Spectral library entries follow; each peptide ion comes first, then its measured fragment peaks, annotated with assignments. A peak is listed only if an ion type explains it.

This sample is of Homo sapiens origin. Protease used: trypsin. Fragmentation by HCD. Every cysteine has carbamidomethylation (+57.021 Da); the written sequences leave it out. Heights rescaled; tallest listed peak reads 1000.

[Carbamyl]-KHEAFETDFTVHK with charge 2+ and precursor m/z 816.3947
(120.081, 102) "imm. F"
(129.102, 303) "y1-H2O"
(147.113, 189) "y1"
(237.134, 65) "VH internal"
(266.161, 704) "y2-H2O"
(267.109, 190) "HE internal"
(284.172, 812) "y2"
(292.140, 1000) "b2-NH3"
(309.166, 253) "b2"
(383.239, 127) "y3"
(421.181, 423) "b3-NH3"
(438.206, 100) "b3"
(484.288, 122) "y4"
(492.221, 66) "b4-NH3"
(509.248, 56) "b4"
(631.355, 268) "y5"
(639.286, 50) "b5-NH3"
(656.314, 123) "b5"
(721.832, 209) "y12-H2O^2"
(730.842, 572) "y12^2"
(768.330, 114) "b6-NH3"
(807.379, 51) "p-H2O^2"
(807.879, 723) "p-NH3^2"
(847.424, 161) "y7"
(958.458, 107) "y8-H2O"
(976.474, 210) "y8"
(984.411, 58) "b8-NH3"
(1001.430, 53) "b8"
(1123.537, 353) "y9"
(1176.565, 53) "y10-H2O"
(1194.580, 507) "y10"
(1305.612, 337) "y11-H2O"
(1323.622, 636) "y11"
Confidence: 0.99